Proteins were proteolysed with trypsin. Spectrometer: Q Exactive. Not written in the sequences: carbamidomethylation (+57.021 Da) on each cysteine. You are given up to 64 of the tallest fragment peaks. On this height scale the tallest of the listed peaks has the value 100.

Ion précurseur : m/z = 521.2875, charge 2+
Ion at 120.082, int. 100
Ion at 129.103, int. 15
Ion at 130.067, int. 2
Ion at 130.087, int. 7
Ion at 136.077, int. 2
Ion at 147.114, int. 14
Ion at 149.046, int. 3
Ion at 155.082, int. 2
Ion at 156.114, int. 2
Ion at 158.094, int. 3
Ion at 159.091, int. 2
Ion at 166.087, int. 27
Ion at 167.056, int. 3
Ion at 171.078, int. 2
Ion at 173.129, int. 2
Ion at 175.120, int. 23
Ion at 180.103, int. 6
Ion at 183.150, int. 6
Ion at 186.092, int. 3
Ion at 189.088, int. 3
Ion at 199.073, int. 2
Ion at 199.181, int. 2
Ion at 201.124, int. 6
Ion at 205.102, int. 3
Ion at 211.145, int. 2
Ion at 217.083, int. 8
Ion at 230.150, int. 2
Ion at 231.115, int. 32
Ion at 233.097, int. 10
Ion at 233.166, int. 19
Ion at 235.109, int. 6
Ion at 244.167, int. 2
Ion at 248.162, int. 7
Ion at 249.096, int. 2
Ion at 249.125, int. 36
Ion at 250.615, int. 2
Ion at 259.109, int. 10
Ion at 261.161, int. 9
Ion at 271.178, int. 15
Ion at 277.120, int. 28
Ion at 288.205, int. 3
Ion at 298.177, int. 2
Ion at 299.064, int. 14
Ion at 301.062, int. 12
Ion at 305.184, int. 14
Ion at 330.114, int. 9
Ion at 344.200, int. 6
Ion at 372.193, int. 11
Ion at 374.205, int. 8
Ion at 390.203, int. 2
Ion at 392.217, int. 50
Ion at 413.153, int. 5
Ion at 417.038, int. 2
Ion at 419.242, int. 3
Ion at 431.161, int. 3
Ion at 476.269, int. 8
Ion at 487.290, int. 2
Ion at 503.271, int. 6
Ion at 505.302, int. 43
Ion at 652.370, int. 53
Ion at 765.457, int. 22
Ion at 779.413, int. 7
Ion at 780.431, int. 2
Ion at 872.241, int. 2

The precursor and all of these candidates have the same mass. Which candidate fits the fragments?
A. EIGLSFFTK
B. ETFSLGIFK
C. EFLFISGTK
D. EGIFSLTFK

EFLFISGTK, candidate C. Compare the matched b and y ions: 2 for A, 1 for B, 9 for C and 2 for D.

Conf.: very high, 99%
Fragment assignments:
120.082 → imm. F
652.370 → y(6)
392.217 → y(4)
505.302 → y(5)
249.125 → a(2)
277.120 → b(2)
765.457 → y(7)
233.166 → internal FL-CO
129.103 → y(1)-H2O
147.114 → y(1)
305.184 → y(3)
372.193 → b(3)-H2O
259.109 → b(2)-H2O
261.161 → internal FL
374.205 → y(4)-H2O
248.162 → y(2)
130.087 → y(1)-NH3
201.124 → internal IS
173.129 → internal IS-CO
230.150 → y(2)-H2O
390.203 → b(3)
487.290 → y(5)-H2O